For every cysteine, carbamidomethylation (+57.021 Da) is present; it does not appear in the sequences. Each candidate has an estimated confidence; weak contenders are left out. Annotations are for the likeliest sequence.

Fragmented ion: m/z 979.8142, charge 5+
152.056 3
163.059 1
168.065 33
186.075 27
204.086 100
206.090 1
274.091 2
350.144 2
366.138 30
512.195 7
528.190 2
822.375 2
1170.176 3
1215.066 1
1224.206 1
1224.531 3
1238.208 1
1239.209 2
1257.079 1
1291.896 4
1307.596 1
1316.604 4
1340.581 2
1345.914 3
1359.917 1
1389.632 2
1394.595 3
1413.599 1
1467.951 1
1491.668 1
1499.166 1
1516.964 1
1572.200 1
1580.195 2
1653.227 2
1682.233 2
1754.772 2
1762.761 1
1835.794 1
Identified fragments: no assignments
Candidate: no confident match
Measured neutral mass: 4894.035 Da

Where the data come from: Proteins were subjected to digestion with trypsin. Fragmented using HCD.